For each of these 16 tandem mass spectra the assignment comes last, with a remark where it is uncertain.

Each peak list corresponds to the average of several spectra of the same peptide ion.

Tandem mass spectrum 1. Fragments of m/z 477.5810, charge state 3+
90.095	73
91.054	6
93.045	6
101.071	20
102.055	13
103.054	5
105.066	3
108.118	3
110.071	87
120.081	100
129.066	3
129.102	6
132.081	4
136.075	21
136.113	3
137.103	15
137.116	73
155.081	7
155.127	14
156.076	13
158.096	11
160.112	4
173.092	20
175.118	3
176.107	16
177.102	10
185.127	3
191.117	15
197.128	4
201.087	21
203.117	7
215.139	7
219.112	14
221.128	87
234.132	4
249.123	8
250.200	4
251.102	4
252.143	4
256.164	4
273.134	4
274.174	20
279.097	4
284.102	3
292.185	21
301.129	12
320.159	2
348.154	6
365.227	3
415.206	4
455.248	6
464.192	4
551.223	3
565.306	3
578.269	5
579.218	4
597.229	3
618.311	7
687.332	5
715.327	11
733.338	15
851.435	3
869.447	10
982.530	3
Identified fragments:
155.127,y1
292.185,y2
455.248,y3
618.311,y4
733.338,y5
869.447,y6
982.530,y7
249.123,b2
320.159,b3
137.116,y1-H2O
274.174,y2-H2O
715.327,y5-H2O
851.435,y6-H2O
221.128,a2
173.092,internal AE-CO
191.117,internal FA-CO
201.087,internal AE
219.112,internal FA
250.200,internal IK[Label:13C(6)15N(2)]
251.102,internal DY-CO
252.143,internal K[Label:13C(6)15N(2)]D
273.134,internal YH-CO
279.097,internal DY
301.129,internal YH
348.154,internal FAE
365.227,internal IK[Label:13C(6)15N(2)]D
415.206,internal K[Label:13C(6)15N(2)]DY
464.192,internal YYH
578.269,internal K[Label:13C(6)15N(2)]DYY
579.218,internal DYYH
102.055,immonium E
110.071,immonium H
120.081,immonium F
136.075,immonium Y
Best hit: TFAEIK[Label:13C(6)15N(2)]DYYHK[Label:13C(6)15N(2)] (99%)

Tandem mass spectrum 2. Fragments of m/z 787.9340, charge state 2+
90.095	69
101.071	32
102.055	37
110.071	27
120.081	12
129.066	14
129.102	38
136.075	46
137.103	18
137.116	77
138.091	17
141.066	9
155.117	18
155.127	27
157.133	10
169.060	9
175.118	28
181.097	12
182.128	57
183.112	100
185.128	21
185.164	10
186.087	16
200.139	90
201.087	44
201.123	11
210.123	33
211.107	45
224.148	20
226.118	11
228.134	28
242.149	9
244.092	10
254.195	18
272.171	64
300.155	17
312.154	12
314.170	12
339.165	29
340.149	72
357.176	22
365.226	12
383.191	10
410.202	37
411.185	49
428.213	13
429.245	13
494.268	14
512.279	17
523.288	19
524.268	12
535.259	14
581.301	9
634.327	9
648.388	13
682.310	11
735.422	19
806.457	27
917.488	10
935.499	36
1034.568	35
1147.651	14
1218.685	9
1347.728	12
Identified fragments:
155.127,y1
254.195,y2
512.279,y4
648.388,y5
735.422,y6
806.457,y7
935.499,y8
1034.568,y9
1147.651,y10
1218.685,y11
1347.728,y12
228.134,b2
357.176,b3
428.213,b4
137.116,y1-H2O
365.226,y3-H2O
494.268,y4-H2O
917.488,y8-H2O
210.123,b2-H2O
211.107,b2-NH3
339.165,b3-H2O
340.149,b3-NH3
410.202,b4-H2O
411.185,b4-NH3
523.288,b5-H2O
524.268,b5-NH3
101.071,a1
200.139,a2
157.133,internal AL-CO
185.128,internal AL
201.087,internal EA
224.148,internal SK[Label:13C(6)15N(2)]
300.155,internal VEA
314.170,internal EAL
102.055,immonium E
Best hit: QVEALVEASK[Label:13C(6)15N(2)]EEVK[Label:13C(6)15N(2)] (99%)

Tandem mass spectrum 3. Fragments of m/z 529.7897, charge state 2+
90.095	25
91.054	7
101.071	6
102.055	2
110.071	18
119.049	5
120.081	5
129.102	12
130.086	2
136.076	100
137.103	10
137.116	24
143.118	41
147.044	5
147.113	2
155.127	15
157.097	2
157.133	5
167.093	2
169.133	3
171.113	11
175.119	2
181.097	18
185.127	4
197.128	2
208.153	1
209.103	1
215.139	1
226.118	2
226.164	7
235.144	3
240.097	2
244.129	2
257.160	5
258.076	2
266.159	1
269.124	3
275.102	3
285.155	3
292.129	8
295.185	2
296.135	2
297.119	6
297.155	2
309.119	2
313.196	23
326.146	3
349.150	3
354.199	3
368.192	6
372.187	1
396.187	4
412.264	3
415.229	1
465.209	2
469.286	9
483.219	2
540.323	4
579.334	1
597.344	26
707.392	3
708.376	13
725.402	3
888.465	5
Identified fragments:
155.127,y1
226.164,y2
313.196,y3
412.264,y4
469.286,y5
235.144,y5²⁺
540.323,y6
597.344,y7
725.402,y8
888.465,y9
171.113,b2
137.116,y1-H2O
208.153,y2-H2O
295.185,y3-H2O
579.334,y7-H2O
707.392,y8-H2O
708.376,y8-NH3
354.199,y8-H2O²⁺
143.118,a2
129.102,internal GV-CO
157.097,internal GV
226.118,internal GVS-H2O
244.129,internal GVS
285.155,internal GAGV
292.129,internal YQ
349.150,internal YQG
101.071,immonium Q
136.076,immonium Y
Best hit: AVYQGAGVSAK[Label:13C(6)15N(2)] (99%)

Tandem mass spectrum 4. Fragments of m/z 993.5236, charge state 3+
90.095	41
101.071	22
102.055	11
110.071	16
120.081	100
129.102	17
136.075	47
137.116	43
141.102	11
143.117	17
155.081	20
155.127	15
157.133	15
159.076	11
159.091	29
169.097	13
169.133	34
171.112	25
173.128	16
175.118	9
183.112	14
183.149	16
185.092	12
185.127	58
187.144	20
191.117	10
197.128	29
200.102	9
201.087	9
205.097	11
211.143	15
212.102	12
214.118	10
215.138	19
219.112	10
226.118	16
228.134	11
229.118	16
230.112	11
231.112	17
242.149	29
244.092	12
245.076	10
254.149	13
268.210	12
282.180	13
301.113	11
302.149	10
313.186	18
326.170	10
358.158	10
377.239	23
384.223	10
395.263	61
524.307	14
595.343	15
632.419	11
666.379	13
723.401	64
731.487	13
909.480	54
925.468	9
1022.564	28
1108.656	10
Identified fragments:
185.127,y1
395.263,y3
524.307,y4
595.343,y5
666.379,y6
723.401,y7
909.480,y8
1022.564,y9
925.468,b8
200.102,internal GAA
301.113,internal GDQ
101.071,immonium Q
102.055,immonium E
120.081,immonium F
159.091,immonium W
Best hit: K[Label:13C(6)15N(2)]LNMGPEFLSAFTVGDQLLWGAAEPLR[Label:13C(6)15N(4)] (90%)

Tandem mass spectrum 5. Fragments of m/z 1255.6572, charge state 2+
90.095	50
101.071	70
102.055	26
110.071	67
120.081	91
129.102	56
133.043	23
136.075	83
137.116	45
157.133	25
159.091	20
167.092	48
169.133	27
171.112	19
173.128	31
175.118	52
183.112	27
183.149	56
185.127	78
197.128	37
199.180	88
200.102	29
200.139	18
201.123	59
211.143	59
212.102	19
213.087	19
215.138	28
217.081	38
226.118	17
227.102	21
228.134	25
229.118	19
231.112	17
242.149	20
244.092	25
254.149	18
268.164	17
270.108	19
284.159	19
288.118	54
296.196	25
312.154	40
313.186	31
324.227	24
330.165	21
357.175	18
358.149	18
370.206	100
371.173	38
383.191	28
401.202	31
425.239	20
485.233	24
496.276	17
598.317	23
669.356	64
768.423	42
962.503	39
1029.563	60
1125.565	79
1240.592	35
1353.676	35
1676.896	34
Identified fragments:
217.081,b2
129.102,y1-H2O
102.055,a1
110.071,immonium H
136.075,immonium Y
Best hit: ESKRLDNAALAAGISPNYINAHGK (60%); or GEGLGNQFLTNIRETEAIGHVVR (15%); or other (25%)
More than one peptide fits the precursor and some of the fragments.

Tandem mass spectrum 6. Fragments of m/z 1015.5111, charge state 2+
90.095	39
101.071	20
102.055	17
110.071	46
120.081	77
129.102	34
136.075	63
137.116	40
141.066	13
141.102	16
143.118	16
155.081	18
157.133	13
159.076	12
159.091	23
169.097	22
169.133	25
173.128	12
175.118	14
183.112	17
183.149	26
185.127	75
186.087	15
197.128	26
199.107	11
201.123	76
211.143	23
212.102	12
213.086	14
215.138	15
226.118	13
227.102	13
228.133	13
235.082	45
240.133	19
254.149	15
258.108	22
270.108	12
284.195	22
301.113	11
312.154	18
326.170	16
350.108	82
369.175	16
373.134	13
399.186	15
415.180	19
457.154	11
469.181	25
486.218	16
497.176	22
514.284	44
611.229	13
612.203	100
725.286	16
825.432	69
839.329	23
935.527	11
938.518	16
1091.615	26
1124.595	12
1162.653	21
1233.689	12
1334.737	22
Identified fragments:
415.180,b4
486.218,b5
201.123,a2
102.055,immonium E
Best hit: DIADAVT[Carbamyl]AAGVEVAK[Carbamyl]SEVR[Carbamyl] (60%); or other (40%)

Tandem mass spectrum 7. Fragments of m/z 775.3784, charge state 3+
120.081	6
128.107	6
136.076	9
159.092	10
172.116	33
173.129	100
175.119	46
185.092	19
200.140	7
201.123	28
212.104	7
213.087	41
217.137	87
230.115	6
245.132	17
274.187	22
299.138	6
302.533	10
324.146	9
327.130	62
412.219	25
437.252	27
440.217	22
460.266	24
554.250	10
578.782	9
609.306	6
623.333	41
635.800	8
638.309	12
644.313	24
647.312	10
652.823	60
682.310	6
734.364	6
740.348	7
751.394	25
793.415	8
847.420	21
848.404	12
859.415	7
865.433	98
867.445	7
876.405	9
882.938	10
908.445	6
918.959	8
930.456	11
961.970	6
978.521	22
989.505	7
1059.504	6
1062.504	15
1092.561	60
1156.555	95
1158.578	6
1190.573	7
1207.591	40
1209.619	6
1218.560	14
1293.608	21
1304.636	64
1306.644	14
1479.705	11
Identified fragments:
175.119,y1
274.187,y2
460.266,y3
859.415,y6
930.456,y7
1059.504,y8
1156.555,y9
578.782,y9²⁺
1293.608,y10
647.312,y10²⁺
1479.705,y11
740.348,y11²⁺
847.420,y13²⁺
882.938,y14²⁺
961.970,y16²⁺
1062.504,y18²⁺
201.123,b2
638.309,y10-H2O²⁺
173.129,a2
212.104,internal SAA-H2O
230.115,internal SAA
120.081,immonium F
159.092,immonium W
Best hit: SLSNSAATLWHPEAHFDWVR (99%)

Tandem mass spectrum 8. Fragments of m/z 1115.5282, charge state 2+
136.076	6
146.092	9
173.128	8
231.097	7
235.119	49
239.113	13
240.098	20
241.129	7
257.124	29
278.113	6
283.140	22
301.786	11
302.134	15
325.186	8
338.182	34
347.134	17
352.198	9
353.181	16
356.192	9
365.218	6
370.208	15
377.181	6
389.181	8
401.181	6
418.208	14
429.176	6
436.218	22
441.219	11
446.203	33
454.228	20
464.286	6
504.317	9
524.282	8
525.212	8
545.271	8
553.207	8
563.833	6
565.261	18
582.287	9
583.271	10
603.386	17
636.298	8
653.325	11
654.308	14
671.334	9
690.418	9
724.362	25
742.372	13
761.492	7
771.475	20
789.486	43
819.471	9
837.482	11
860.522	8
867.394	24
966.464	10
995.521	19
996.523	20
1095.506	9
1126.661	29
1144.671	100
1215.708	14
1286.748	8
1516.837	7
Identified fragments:
257.124,b2
370.208,b3
671.334,b6
742.372,b7
239.113,b2-H2O
240.098,b2-NH3
352.198,b3-H2O
353.181,b3-NH3
454.228,b4-NH3
582.287,b5-H2O
583.271,b5-NH3
653.325,b6-H2O
654.308,b6-NH3
724.362,b7-H2O
302.134,internal TEA
504.317,internal PPLPV
603.386,internal PPLPVV
Best hit: QQLTEAAPPLPVVS[Phospho]VPH[Phospho]MR (60%); or other (40%)

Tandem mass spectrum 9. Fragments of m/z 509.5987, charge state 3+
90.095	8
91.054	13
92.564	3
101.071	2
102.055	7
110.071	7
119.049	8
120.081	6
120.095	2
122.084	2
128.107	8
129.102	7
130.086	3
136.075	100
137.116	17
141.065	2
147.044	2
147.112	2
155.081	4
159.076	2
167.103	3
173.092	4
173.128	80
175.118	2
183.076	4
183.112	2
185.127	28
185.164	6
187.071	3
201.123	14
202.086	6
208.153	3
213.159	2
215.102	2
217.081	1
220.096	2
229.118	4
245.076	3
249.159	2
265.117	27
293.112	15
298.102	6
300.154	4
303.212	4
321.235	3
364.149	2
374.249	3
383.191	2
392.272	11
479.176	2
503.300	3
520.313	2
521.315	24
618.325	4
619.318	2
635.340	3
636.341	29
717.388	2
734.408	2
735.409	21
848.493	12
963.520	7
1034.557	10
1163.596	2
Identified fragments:
185.127,y1
321.235,y2
392.272,y3
521.315,y4
636.341,y5
735.409,y6
848.493,y7
963.520,y8
1034.557,y9
1163.596,y10
201.123,b2
503.300,y4-H2O
618.325,y5-H2O
619.318,y5-NH3
183.112,b2-H2O
173.128,a2
159.076,internal AD-CO
185.164,internal LV-CO
187.071,internal AD
208.153,internal AK[Label:13C(6)15N(2)]
213.159,internal LV
215.102,internal VD
217.081,internal DE-CO
229.118,internal DL
245.076,internal DE
265.117,internal YE-CO
293.112,internal YE
300.154,internal ADL
364.149,internal YEA
479.176,internal YEAD
102.055,immonium E
136.075,immonium Y
Best hit: SLYEADLVDEAK[Label:13C(6)15N(2)]R[Label:13C(6)15N(4)] (99%)

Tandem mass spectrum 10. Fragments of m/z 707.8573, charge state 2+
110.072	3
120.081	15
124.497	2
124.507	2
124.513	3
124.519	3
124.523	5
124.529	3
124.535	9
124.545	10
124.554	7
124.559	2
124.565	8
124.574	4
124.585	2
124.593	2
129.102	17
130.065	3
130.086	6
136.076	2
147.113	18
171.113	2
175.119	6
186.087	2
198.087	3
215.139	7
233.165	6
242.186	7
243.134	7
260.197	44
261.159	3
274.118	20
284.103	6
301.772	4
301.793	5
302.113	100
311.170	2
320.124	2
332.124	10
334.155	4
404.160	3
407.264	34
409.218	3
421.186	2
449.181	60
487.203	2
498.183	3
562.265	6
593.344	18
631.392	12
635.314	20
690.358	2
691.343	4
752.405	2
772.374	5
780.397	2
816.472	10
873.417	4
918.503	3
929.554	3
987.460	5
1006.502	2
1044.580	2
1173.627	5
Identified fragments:
175.119,y1
409.218,y3
635.314,y5
772.374,y6
873.417,y7
987.460,y8
780.397,b8
1006.502,b10
129.102,a2
752.405,a8
110.072,immonium H
136.076,immonium Y
Best hit: VGTGLNTHPEYAR (90%)

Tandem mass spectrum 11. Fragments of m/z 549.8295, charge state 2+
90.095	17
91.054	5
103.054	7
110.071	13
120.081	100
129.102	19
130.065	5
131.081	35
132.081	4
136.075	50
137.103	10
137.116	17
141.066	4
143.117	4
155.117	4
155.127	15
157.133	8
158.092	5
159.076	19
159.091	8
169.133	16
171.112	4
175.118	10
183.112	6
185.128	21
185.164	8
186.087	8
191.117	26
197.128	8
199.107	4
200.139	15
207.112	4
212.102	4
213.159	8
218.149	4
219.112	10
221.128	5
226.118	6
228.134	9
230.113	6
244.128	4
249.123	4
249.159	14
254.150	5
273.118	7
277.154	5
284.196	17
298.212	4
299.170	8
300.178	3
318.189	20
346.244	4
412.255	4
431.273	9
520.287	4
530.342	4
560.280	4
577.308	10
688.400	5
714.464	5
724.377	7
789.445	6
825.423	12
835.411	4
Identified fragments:
218.149,y2
346.244,y3
688.400,y7
789.445,y8
197.128,b2
129.102,y1-H2O
200.139,y2-H2O
169.133,a2
Best hit: PVLTGAVDKAK (90%)

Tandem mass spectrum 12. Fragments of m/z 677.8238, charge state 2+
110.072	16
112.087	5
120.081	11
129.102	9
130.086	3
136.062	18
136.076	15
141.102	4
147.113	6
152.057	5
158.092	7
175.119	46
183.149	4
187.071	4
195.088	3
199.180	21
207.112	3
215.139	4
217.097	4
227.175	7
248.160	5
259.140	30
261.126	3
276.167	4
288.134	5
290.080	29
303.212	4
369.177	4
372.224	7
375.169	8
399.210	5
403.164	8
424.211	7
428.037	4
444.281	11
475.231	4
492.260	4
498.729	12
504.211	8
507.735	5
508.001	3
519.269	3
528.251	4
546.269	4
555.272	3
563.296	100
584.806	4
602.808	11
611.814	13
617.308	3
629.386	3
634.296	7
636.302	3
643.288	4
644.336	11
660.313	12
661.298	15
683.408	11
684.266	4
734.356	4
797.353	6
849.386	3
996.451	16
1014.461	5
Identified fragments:
147.113,y1
248.160,y2
444.281,y4
683.408,y7
129.102,y1-H2O
130.086,y1-NH3
217.097,b2-H2O
288.134,b3-H2O
207.112,a2
120.081,immonium F
Best hit: FSAAS[Phospho]QPAAPVTK (70%); or FS[Phospho]AASQPAAPVTK (20%)
The doubt is over which residue is modified.

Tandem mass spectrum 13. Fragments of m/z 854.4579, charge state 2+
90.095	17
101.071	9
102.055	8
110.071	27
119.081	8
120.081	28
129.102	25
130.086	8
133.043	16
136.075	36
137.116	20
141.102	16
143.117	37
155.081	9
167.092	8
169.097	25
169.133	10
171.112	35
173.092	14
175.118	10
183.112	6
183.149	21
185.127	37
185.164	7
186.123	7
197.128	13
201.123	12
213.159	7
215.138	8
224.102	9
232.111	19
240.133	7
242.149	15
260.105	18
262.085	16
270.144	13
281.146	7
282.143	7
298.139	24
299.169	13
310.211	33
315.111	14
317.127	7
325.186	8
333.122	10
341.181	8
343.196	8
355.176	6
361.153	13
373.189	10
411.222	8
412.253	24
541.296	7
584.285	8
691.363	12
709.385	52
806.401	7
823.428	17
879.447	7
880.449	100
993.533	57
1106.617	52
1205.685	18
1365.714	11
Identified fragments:
185.127,y1
299.169,y2
412.253,y3
541.296,y4
709.385,y6
823.428,y7
880.449,y8
993.533,y9
1106.617,y10
1205.685,y11
1365.714,y12
171.112,b2
242.149,b3
343.196,b4
282.143,y2-NH3
806.401,y7-NH3
325.186,b4-H2O
584.285,b6-H2O
143.117,a2
141.102,internal PA-CO
155.081,internal AT-H2O
169.097,internal PA
173.092,internal AT
185.164,internal VL-CO
213.159,internal VL
232.111,internal C[Carbamidomethyl]V-CO
260.105,internal C[Carbamidomethyl]V
262.085,internal TC[Carbamidomethyl]
298.139,internal PAE
315.111,internal ATC[Carbamidomethyl]-H2O
333.122,internal ATC[Carbamidomethyl]
361.153,internal TC[Carbamidomethyl]V
373.189,internal C[Carbamidomethyl]VL
411.222,internal PAEI
102.055,immonium E
133.043,immonium C(cam)
Best hit: GIATC[Carbamidomethyl]VLLGNPAEINR[Label:13C(6)15N(4)] (99%)

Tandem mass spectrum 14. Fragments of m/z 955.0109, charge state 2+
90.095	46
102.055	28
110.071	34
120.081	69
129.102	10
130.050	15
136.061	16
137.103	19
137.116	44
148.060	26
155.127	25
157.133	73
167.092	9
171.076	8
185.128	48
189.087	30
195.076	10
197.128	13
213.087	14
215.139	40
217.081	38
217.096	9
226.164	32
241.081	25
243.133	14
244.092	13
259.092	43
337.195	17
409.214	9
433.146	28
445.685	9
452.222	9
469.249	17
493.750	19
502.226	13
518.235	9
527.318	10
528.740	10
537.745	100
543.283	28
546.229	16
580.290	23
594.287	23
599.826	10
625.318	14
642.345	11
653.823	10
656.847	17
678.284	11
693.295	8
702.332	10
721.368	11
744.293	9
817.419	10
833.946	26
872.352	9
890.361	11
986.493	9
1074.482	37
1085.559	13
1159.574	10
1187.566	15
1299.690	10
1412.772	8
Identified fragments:
155.127,y1
226.164,y2
469.249,y4
833.946,y16²⁺
243.133,b2
137.116,y1-H2O
337.195,y3-H2O
452.222,y4-NH3
102.055,a1
215.139,a2
Best hit: ELPPEER[Label:13C(6)15N(4)]PAAGAVINEAK[Label:13C(6)15N(2)] (60%); or other (40%)

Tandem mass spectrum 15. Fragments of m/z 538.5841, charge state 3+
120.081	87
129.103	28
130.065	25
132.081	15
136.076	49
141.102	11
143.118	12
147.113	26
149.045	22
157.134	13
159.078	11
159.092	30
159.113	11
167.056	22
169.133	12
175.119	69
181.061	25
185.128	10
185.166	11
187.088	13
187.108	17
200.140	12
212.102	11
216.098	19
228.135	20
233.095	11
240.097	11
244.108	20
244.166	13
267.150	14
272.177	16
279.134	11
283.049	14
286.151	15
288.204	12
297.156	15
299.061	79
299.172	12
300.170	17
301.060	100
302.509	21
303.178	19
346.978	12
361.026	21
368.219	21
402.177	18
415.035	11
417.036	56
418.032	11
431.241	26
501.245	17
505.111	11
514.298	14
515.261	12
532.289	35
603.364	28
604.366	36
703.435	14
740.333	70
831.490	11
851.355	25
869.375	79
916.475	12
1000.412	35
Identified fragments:
175.119,y1
303.178,y2
431.241,y3
532.289,y4
740.333,y5
869.375,y6
1000.412,y7
187.108,b2
501.245,b4
286.151,y2-NH3
515.261,y4-NH3
851.355,y6-H2O
297.156,b3-H2O
159.113,a2
402.177,internal SQW
136.076,immonium Y
159.092,immonium W
Best hit: VSQWLMEY[Nitro]TQQR (99%)

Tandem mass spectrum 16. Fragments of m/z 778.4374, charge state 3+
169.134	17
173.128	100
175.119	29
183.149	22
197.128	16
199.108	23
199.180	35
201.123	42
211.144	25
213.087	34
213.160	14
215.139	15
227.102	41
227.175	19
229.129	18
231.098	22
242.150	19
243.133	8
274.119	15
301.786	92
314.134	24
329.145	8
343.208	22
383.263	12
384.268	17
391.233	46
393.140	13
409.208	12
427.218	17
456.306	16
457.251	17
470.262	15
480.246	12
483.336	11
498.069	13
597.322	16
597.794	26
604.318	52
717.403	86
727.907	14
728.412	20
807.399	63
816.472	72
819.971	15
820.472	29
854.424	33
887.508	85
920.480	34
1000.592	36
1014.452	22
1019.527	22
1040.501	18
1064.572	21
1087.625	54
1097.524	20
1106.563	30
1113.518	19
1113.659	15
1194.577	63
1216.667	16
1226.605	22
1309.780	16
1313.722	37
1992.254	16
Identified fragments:
175.119,y1
343.208,y3
457.251,y4
229.129,y4²⁺
604.318,y5
717.403,y6
816.472,y7
887.508,y8
1000.592,y9
1087.625,y10
1216.667,y11
1313.722,y12
242.150,internal VAA
314.134,internal PES
427.218,internal PESL
597.322,internal PESLAV
Best hit: NGNILAK[Crotonyl]VAAPESLAVLFNPAR (99%)

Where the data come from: The sample was sourced from Escherichia coli. Fragmentation mode: HCD.